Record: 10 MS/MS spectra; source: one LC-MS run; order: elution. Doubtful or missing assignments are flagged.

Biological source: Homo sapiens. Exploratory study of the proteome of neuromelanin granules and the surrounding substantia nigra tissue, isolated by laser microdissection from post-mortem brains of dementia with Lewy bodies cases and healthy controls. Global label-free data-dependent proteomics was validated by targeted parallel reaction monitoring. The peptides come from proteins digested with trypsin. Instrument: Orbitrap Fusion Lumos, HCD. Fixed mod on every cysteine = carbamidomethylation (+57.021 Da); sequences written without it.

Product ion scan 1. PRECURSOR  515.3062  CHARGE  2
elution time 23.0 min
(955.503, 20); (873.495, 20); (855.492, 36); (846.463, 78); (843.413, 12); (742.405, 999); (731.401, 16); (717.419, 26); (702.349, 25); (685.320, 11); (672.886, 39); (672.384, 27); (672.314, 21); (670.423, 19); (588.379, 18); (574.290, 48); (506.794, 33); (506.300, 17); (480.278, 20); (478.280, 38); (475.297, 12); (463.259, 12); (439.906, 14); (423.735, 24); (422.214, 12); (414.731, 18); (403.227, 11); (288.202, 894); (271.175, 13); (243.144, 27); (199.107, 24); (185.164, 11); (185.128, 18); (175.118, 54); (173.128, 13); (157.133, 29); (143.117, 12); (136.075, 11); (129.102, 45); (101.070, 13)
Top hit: KGLDLTNLR (prob. 0.60); else other (prob. 0.40)
Identified fragments: 175.118 = y1; 199.107 = b4-NH3^2+; 243.144 = y4-H2O^2+; 271.175 = y2-NH3; 288.202 = y2; 506.300 = parent-H2O^2+; 506.794 = parent-NH3^2+; 731.401 = y6; 742.405 = b7; 855.492 = b8

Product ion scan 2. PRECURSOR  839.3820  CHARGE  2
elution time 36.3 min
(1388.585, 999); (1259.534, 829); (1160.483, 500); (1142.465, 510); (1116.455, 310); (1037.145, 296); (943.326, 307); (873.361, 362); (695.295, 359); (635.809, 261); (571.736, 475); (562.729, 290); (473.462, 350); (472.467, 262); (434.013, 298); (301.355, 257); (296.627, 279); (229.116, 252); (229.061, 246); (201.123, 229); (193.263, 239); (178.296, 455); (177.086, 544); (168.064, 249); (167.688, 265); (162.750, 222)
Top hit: ANRADSEEEGTVELSA (prob. 0.90)
Mods: none
Elemental formula: C66H108N20O31
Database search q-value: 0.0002
Residues the ladder does not order: A1-E8, E9-T11, S15-A16
Identified fragments: 177.086 = y2; 201.123 = TV internal; 229.116 = VE internal; 571.736 = b11-H2O^2+; 873.361 = b8; 1142.465 = b11-H2O; 1160.483 = b11; 1259.534 = b12; 1388.585 = b13

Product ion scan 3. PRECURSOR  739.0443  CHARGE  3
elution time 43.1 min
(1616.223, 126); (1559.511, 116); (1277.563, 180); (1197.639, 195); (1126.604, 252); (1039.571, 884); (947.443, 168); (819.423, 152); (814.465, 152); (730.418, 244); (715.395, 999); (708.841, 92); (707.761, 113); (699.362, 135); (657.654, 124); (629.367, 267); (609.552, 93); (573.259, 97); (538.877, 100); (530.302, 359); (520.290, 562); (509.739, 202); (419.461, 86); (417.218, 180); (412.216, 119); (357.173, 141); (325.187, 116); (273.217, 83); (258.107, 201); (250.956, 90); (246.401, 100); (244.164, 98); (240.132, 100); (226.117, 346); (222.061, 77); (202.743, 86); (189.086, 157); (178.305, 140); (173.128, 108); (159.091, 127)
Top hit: STSVSSQAAQAASPQVPATTTPK (prob. 0.90)
Mods: none
Elemental formula: C92H155N27O36
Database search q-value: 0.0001
Residues the ladder does not order: S1-T2, S3-Q10, P14-Q15, P17-T21, P22-K23
Identified fragments: 189.086 = b2; 226.117 = PQ internal; 244.164 = y2; 258.107 = b3-H2O; 325.187 = PQV internal; 357.173 = b4-H2O; 412.216 = SPQV internal; 520.290 = y10^2+; 715.395 = y7; 814.465 = y8; 947.443 = b10; 1039.571 = y10; 1126.604 = y11; 1197.639 = y12

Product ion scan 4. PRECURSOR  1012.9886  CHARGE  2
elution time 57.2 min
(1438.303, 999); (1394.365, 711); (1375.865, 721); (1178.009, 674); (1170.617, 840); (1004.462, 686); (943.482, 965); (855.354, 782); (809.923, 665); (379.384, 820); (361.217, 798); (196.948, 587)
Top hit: FSGYREDNIPQLEDVSR (prob. 0.60); else other (prob. 0.40)
Identified fragments: 361.217 = y3; 855.354 = b7; 943.482 = y8; 1004.462 = parent-NH3^2+; 1170.617 = y10

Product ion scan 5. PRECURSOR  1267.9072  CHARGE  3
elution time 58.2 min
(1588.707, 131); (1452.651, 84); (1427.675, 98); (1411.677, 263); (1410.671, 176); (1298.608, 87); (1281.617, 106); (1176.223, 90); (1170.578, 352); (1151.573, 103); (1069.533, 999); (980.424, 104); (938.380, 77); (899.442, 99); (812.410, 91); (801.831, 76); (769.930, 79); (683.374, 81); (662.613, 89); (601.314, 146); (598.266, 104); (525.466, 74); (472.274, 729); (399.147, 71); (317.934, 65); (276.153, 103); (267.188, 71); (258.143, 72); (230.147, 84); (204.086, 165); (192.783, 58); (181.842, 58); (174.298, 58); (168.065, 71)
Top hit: EVTKGPAESPDEGITTTEGEGECEQTPEELEPVEK (prob. 0.90)
Mods: only the fixed ones
Elemental formula: C157H249N39O68S
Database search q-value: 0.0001
Residues the ladder does not order: E1-G5, P6-A7, P10-I14, T15-E18, G19-C23, E24-Q25, P27-L30, P32-V33, E34-K35
Identified fragments: 230.147 = TK internal; 258.143 = b5^2+; 276.153 = y2; 399.147 = PDEG internal; 472.274 = y4; 598.266 = PEELE internal; 601.314 = y5; 683.374 = b7; 812.410 = b8; 899.442 = b9; 980.424 = y17^2+; 1069.533 = y9; 1170.578 = y10; 1281.617 = y11-NH3; 1410.671 = b14; 1411.677 = b14 iso1; 1427.675 = y12

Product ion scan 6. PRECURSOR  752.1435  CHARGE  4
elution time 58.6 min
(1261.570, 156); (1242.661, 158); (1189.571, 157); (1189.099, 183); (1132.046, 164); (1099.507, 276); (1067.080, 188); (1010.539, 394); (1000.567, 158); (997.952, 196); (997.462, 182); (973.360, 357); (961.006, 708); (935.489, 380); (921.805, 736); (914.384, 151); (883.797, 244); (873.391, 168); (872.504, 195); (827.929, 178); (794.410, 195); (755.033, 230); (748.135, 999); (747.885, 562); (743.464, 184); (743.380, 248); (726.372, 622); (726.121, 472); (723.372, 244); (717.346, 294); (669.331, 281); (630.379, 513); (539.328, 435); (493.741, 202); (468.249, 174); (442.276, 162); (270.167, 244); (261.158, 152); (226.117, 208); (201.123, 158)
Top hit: NKDEEEKLVSNNILHNQQELPTALTK (prob. 0.90)
Mods: none
Elemental formula: C128H213N37O46
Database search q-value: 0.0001
Residues the ladder does not order: N1-K2, D3-K7, S10-H15, N16-Q17, P21-K26
Identified fragments: 226.117 = b2-NH3; 493.741 = b8^2+; 630.379 = y6; 669.331 = b17^3+; 743.464 = y7; 747.885 = parent-NH3^4+; 748.135 = parent-NH3^4+ iso1; 755.033 = b19^3+; 872.504 = y8; 873.391 = b7; 921.805 = y24^3+; 961.006 = y17^2+; 1000.567 = y9; 1010.539 = y18^2+; 1067.080 = y19^2+; 1132.046 = b19^2+; 1242.661 = y11

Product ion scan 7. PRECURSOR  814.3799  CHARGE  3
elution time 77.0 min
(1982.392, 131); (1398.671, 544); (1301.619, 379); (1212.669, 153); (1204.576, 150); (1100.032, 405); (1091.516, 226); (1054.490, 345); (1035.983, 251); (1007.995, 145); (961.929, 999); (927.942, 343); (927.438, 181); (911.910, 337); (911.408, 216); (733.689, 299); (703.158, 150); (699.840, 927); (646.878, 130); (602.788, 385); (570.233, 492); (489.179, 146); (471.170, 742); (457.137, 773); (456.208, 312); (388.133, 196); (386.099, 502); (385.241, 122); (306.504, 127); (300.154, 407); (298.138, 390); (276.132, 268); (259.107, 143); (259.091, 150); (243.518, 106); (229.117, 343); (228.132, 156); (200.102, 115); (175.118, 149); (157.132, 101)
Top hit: [Acetyl]-SEETVPEAASPPPPQGQPYFDR (prob. 0.90)
Mods: acetylation on the N-terminus
Elemental formula: C108H157N27O38
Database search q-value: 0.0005
Residues the ladder does not order: S1-E2, P6-S10, P13-D21
Identified fragments: 175.118 = y1; 259.091 = b2; 298.138 = PEA internal; 388.133 = b3; 456.208 = PEAAS internal; 471.170 = b4-H2O; 489.179 = b4; 570.233 = b5-H2O; 602.788 = y10^2+; 699.840 = y12^2+; 927.438 = y17^2+; 927.942 = y17^2+ iso1; 1204.576 = y10; 1301.619 = y11; 1398.671 = y12

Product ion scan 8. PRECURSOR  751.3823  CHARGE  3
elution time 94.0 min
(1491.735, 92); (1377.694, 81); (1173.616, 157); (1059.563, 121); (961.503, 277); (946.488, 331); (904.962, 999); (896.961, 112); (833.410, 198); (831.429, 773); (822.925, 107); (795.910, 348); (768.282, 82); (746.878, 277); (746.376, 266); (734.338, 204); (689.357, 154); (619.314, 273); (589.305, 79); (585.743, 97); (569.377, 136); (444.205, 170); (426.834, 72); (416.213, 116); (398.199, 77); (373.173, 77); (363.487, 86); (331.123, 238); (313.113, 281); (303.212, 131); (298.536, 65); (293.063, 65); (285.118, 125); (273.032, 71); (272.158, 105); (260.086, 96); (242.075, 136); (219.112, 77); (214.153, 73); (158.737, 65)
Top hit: GDSALFAVNGFNILVDGGSDRK (prob. 0.99)
Mods: none
Elemental formula: C98H154N28O33
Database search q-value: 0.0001
Residues the ladder does not order: G1-S3, G10-F11, G17-D20, R21-K22
Identified fragments: 219.112 = FA internal; 242.075 = b3-H2O; 260.086 = b3; 272.158 = SAL internal; 303.212 = y2; 313.113 = b4-H2O; 331.123 = b4; 416.213 = a5; 444.205 = b5; 619.314 = y6; 689.357 = y13^2+; 734.338 = y7; 746.376 = y14^2+; 746.878 = y14^2+ iso1; 795.910 = y15^2+; 831.429 = y16^2+; 833.410 = y8; 904.962 = y17^2+; 946.488 = y9; 961.503 = y18^2+; 1059.563 = y10; 1173.616 = y11; 1377.694 = y13; 1491.735 = y14

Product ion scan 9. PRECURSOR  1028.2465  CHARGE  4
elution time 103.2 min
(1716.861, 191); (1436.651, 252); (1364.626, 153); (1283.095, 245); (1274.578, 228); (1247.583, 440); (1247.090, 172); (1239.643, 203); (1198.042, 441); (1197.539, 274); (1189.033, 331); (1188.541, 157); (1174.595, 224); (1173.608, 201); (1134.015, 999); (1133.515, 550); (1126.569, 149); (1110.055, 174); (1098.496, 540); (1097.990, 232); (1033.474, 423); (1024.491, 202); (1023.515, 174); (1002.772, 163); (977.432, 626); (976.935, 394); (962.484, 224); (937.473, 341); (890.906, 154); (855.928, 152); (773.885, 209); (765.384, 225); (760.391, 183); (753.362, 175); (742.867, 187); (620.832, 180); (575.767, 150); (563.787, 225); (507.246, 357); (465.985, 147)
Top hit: LPCSFVTHALLGSYAVQAELGDYDAEEHVGNYVSELR (prob. 0.90)
Mods: only the fixed ones
Elemental formula: C182H273N47O60S
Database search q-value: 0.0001
Residues the ladder does not order: L1-A9, G12-Y14, A15-V16, G21-D22, D24-E27, H28-V29, G30-R37
Identified fragments: 507.246 = b9^2+; 563.787 = b10^2+; 742.867 = y13-H2O^2+; 773.885 = b14^2+; 890.906 = y15^2+; 937.473 = y8; 976.935 = y17^2+; 977.432 = y17^2+ iso1; 1033.474 = y18^2+; 1097.990 = y19^2+; 1098.496 = y19^2+ iso1; 1126.569 = b10; 1133.515 = y20^2+; 1134.015 = y20^2+ iso1; 1173.608 = y10; 1188.541 = y21-H2O^2+; 1189.033 = y21-NH3^2+; 1197.539 = y21^2+; 1198.042 = y21^2+ iso1; 1239.643 = b11; 1247.090 = b23^2+; 1247.583 = b23^2+ iso1; 1716.861 = b16

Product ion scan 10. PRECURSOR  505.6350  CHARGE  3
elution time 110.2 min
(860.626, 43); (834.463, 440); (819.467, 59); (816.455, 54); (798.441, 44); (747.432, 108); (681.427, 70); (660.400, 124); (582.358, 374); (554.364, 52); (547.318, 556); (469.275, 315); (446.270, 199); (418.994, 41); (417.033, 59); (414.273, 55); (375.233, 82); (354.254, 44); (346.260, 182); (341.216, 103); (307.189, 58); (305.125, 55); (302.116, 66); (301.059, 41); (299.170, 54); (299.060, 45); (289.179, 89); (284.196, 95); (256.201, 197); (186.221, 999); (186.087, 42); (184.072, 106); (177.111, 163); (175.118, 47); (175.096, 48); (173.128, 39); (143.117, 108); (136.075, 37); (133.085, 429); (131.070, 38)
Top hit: IGGINSLLSKQAVSK (prob. 0.60); else other (prob. 0.40)
Identified fragments: 143.117 = a2; 341.216 = b4; 547.318 = b11-H2O^2+; 660.400 = y6; 747.432 = y7